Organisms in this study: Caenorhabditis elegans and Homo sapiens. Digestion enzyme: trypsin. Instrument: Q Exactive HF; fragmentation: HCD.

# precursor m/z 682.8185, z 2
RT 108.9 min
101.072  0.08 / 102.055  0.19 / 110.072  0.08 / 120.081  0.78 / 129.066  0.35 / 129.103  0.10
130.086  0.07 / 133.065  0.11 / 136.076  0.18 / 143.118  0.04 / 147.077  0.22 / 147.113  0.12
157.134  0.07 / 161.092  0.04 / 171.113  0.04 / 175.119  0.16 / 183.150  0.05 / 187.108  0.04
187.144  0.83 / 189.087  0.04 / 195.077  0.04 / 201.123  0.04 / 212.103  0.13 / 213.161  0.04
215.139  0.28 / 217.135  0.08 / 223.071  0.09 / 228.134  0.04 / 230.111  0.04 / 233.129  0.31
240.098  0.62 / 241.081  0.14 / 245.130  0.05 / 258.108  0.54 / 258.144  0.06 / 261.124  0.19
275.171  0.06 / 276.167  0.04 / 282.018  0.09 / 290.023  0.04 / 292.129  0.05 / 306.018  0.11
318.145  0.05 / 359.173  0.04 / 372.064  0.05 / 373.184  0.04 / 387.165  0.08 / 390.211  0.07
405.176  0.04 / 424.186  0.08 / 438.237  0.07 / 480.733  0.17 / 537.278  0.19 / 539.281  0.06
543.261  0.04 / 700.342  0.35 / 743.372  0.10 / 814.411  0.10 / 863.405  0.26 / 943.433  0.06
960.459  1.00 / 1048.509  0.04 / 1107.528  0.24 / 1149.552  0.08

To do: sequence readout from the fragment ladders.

The precursor has m/z 682.8185 and charge 2+, which gives a neutral mass of 1363.622 Da.

y ladder as read from the C-terminus, with water plus a proton (19.018) as the base:
y1 175.119: +156.101 = R
y2 276.167: +101.048 = T
y3 390.211: +114.044 = N
y4 537.278: +147.067 = F
y5 700.342: +163.064 = Y
y6 863.405: +163.063 = Y
y7 960.459: +97.054 = P
y8 1107.528: +147.069 = F
Last y ion to MH+: 257.10 = a mass that would fit A + W, or C(+57.02) + P, or E + Q

b series, read from the N-terminus, starting from a proton (1.007):
b2 258.108: +257.101 = a mass that would fit A + W, or C(+57.02) + P, or E + Q
b3 405.176: +147.068 = F

Reading, N- to C-terminus: <257.101>FPYYFNTR (unresolved stretches are given as masses).

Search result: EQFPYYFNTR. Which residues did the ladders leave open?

Gap 257.101 -> EQ (257.101)
Whole peptide: calculated 1363.620 Da, measured 1363.622.

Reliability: 99%
Ion assignments: 175.12 -> y1 | 276.17 -> y2 | 390.21 -> y3 | 537.28 -> y4 | 700.34 -> y5 | 863.41 -> y6 | 960.46 -> y7 | 480.73 -> y7²⁺ | 1107.53 -> y8 | 258.11 -> b2 | 405.18 -> b3 | 373.18 -> y3-NH3 | 943.43 -> y7-NH3 | 240.10 -> b2-H2O | 241.08 -> b2-NH3 | 387.17 -> b3-H2O | 102.06 -> a1 | 230.11 -> a2 | 217.14 -> internal FP-CO | 233.13 -> internal PY-CO | 245.13 -> internal FP | 261.12 -> internal PY | 424.19 -> internal PYY | 101.07 -> imm. Q | 120.08 -> imm. F | 136.08 -> imm. Y